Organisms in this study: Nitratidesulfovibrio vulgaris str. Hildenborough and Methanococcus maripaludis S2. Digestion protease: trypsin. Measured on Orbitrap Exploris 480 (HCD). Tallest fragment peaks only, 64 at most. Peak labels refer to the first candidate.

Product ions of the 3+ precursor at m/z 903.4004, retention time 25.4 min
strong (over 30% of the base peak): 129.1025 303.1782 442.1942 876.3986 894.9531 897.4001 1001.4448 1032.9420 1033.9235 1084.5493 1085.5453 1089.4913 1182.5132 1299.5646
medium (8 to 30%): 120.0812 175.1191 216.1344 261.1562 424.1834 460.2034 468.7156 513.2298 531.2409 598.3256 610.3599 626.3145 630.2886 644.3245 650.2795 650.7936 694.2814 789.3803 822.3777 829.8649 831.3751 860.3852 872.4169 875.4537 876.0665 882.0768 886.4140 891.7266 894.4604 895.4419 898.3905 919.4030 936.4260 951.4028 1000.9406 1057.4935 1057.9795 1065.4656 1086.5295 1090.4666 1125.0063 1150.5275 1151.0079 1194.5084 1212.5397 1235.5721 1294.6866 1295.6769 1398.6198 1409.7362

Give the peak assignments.
175.12  y1
303.18  y2
694.28  y5
822.38  y6
936.43  y7
468.72  y7^2
1065.47  y8
1212.54  y9
1299.56  y10
650.28  y10^2
1398.62  y11
829.86  y13^2
951.40  y15^2
1032.94  y16^2
1089.49  y17^2
1125.01  y18^2
1182.51  y19^2
831.38  y20^3
860.39  y21^3
460.20  b4
531.24  b5
644.32  b6
630.29  y5-CH4SO
919.40  y7-NH3
1194.51  y9-H2O
1235.57  y10-CH4SO
1000.94  y16-CH4SO^2
442.19  b4-H2O
513.23  b5-H2O
626.31  b6-H2O
789.38  b7-H2O
897.40  precursor-H2O^3
216.13  internal SK
120.08  imm(F)
1001.44  y16-CH4SO^2 M+1

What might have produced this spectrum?
1. ESKDAIYNEEMVSFENKEM(+15.99)DQR (confidence 99%)